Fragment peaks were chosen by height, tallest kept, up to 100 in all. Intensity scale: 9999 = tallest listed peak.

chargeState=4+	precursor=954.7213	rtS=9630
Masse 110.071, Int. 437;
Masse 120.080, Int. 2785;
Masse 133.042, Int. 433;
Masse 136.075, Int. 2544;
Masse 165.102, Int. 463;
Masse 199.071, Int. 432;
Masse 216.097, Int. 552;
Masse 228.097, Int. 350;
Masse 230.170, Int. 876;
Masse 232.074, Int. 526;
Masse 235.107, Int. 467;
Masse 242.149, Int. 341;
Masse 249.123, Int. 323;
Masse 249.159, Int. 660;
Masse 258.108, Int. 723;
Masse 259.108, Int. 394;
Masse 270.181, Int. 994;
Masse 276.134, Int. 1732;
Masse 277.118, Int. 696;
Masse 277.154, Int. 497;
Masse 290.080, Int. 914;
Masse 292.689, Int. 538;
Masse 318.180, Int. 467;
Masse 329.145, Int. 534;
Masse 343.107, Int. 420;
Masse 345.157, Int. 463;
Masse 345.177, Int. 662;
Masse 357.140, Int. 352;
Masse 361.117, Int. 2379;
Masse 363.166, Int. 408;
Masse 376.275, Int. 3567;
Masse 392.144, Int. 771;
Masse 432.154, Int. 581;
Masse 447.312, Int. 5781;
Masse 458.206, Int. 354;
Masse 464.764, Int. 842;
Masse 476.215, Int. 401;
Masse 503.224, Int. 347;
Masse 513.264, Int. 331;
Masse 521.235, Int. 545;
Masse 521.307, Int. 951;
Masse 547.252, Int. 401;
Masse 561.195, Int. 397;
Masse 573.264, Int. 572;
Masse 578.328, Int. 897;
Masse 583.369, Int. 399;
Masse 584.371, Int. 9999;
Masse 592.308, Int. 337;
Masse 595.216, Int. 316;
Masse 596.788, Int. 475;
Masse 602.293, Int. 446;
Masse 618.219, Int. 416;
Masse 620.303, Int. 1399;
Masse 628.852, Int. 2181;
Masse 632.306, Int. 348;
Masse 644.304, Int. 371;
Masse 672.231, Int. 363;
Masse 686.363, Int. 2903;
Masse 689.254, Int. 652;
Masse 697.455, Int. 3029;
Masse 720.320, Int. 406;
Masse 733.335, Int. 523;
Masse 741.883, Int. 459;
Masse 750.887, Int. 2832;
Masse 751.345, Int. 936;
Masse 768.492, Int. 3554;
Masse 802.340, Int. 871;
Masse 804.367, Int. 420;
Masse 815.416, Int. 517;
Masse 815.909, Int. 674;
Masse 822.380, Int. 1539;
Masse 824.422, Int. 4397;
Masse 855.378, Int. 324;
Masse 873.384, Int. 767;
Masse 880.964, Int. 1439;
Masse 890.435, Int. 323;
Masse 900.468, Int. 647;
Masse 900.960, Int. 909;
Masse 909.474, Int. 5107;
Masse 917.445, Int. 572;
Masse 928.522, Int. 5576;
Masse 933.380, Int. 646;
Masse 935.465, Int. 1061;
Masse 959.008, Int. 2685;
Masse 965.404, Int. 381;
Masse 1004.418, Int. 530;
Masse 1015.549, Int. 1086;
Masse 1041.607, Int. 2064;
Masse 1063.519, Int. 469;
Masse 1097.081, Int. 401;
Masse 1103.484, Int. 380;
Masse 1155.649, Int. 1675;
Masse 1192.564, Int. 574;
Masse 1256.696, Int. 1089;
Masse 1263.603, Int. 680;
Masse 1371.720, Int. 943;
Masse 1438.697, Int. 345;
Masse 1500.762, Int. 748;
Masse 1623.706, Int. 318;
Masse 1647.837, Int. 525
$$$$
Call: FQSSAVMALQEAC[+57.0215]EAYLVGLFEDTNLC[+57.0215]AIHAK[+229.1629] [very strong, 99%]
Modified residues: carbamidomethylation on C13, carbamidomethylation on C27 and a TMT 6/10/11-plex tag on K32; Elemental formula: C165[13C]4H264N41[15N]O52S3; Calculated mass: 3814.8571 Da; Precursor error: -0.3 ppm; Explained intensity: 89%; Cleavages seen: 27 of 31; Precursor neutral mass: 3814.856 Da; Stretches of unproven order: F1-Q2, S4-A5, C13-A15
Peak assignments: {"immonium H": 110.071, "immonium F": 120.080, "immonium C(cam)": 133.042, "immonium Y": 136.075, "int(QS)": 216.097, "tag ion": 230.170, "int(AC[+57.0215])": 232.074, "int(AY)": 235.107, "int(LQ)": 242.149, "int(FE-CO)": 249.123, "int(YL-CO)": 249.159, "int(QE)": 258.108, "b2-NH3": 259.108, "int(LVG)": 270.181, "b2": 276.134, "int(FE)": 277.118, "int(YL)": 277.154, "int(C[+57.0215]E)": 290.080, "y3^2": 292.689, "int(GLF)": 318.180, "int(QEA)": 329.145, "int(EAC[+57.0215]-H2O)": 343.107, "b3-H2O": 345.157, "int(SSAV)": 345.177, "int(EAC[+57.0215])": 361.117, "b3": 363.166, "y1": 376.275, "int(FED)": 392.144, "int(AC[+57.0215]EA)": 432.154, "y2": 447.312, "y6^2": 464.764, "b5-H2O": 503.224, "b5": 521.235, "y7^2": 521.307, "y8^2": 578.328, "y3": 584.371, "a6": 592.308, "b6-H2O": 602.293, "b6": 620.303, "y9^2": 628.852, "y10^2": 686.363, "y4": 697.455, "b7-H2O": 733.335, "y11-H2O^2": 741.883, "y11^2": 750.887, "b7": 751.345, "y5": 768.492, "b8-H2O": 804.367, "y12-H2O^2": 815.416, "y12-NH3^2": 815.909, "b8": 822.380, "y12^2": 824.422, "y13^2": 880.964, "y14-H2O^2": 900.468, "y14-NH3^2": 900.960, "y14^2": 909.474, "y6": 928.522, "b9": 935.465, "y15^2": 959.008, "y16^2": 1015.549, "y7": 1041.607, "b10": 1063.519, "y17^2": 1097.081, "y8": 1155.649, "b11": 1192.564, "y9": 1256.696, "b12": 1263.603, "y10": 1371.720, "y11": 1500.762, "b15": 1623.706, "y12": 1647.837}

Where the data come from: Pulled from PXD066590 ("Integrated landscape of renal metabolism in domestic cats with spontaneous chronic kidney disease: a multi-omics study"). Sample source (organism): Felis catus. Recorded for this sample: material: kidney medulla. Peptides were generated by digestion with trypsin. Acquisition was done on Orbitrap Fusion Lumos.